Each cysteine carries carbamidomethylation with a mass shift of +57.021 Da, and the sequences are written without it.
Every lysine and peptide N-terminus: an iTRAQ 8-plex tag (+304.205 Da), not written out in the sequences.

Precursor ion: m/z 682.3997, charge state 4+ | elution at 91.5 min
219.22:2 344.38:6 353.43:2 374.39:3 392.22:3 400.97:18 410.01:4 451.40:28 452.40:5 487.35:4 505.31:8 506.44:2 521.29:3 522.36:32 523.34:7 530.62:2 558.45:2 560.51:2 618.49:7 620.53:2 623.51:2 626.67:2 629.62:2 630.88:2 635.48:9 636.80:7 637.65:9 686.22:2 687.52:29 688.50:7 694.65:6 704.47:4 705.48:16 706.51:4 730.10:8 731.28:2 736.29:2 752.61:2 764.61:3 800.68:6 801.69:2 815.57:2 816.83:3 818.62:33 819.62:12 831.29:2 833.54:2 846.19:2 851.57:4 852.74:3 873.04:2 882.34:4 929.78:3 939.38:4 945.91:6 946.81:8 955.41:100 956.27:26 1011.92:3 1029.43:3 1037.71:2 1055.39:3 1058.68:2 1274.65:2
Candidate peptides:
- SLLSLPNTDYIQLLSEIAK	99%
Modifications: only the fixed ones; Chemical formula: C110[13C]14H208N28[15N]2O37; Mass error: -1.1 ppm; Intensity explained: 65%; Bonds covered: 8 of 18; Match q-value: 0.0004; Protein: Interferon-inducible double-stranded RNA-dependent protein kinase activator A (Prkra, Q4V8C7); Observed mass: 2725.570 Da
Fragment matches:
219.22 2 none
344.38 6 none
353.43 2 none
374.39 3 none
392.22 3 b1
400.97 18 b5-H2O^2
410.01 4 none
451.40 28 y1
452.40 5 y1 13C
487.35 4 b2-H2O
505.31 8 none
506.44 2 none
521.29 3 none
522.36 32 y2
523.34 7 y2 13C
530.62 2 none
558.45 2 none
560.51 2 none
618.49 7 none
620.53 2 none
623.51 2 none
626.67 2 none
629.62 2 none
630.88 2 none
635.48 9 y3
636.80 7 none
637.65 9 none
686.22 2 none
687.52 29 b4-H2O
688.50 7 b4-H2O 13C
694.65 6 none
704.47 4 none
705.48 16 b4
706.51 4 b4 13C
730.10 8 none
731.28 2 none
736.29 2 none
752.61 2 b11-H2O^2
764.61 3 y4
800.68 6 none
801.69 2 none
815.57 2 none
816.83 3 none
818.62 33 b5
819.62 12 b5 13C
831.29 2 none
833.54 2 none
846.19 2 none
851.57 4 y5
852.74 3 y5 13C
873.04 2 none
882.34 4 none
929.78 3 none
939.38 4 none
945.91 6 none
946.81 8 none
955.41 100 y14^2
956.27 26 none
1011.92 3 none
1029.43 3 none
1037.71 2 b16-H2O^2
1055.39 3 none
1058.68 2 none
1274.65 2 none

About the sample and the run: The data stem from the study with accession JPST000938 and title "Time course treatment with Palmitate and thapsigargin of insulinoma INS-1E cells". Sampled organism(s): Rattus rattus. Sample conditions: material: INS-1E insulinoma cells; strain: INS-1E. The peptides result from digestion with trypsin. The mass spectrometer used was LTQ Orbitrap Velos, with CID as the fragmentation method. Fragments were measured at unit resolution, so match them within 0.5 m/z.